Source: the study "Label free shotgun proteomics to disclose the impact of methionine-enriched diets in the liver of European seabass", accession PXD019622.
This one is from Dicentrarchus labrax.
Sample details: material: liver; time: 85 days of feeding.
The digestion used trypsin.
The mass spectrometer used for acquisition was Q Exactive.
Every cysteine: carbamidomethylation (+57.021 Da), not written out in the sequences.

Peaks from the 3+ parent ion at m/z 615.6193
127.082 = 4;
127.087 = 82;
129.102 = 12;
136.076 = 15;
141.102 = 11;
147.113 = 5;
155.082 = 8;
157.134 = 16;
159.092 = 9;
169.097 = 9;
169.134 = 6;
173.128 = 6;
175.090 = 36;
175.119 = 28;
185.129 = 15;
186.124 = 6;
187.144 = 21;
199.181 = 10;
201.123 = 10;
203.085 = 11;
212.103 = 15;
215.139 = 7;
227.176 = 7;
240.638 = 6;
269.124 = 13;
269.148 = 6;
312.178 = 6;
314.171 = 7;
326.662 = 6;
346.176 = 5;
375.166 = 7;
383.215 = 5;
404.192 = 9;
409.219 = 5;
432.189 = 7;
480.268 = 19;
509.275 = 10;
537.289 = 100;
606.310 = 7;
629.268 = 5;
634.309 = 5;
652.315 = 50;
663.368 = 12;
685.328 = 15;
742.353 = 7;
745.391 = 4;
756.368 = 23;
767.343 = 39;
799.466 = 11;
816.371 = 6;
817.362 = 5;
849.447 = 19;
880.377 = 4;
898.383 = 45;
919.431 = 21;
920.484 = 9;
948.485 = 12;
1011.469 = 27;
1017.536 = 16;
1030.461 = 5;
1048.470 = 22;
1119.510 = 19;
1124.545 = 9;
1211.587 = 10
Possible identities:
1. TPSDGSMPM[Oxidation]PPPPGAPHR | speculative, 30%
2. AMGPNYSIIMDNGPAHR selected as M+1 | speculative, 25%
3. TPSDGSM[Oxidation]PMPPPPGAPHR | speculative, 15%
4. something unlisted | speculative, 30%
Neutral mass: 1843.836 Da
Fragment assignments (top candidate): 175.119 -> y1, 240.638 -> y4^2, 269.148 -> y5^2, 312.178 -> y2, 480.268 -> y4, 537.289 -> y5, 685.328 -> y13-18^2
Another precursor seems to contribute: TIPAWASVTASK (2+, m/z 616.34): 147.113 -> y1, 215.139 -> b2, 663.368 -> y7, 849.447 -> y8, 920.484 -> y9, 1017.536 -> y10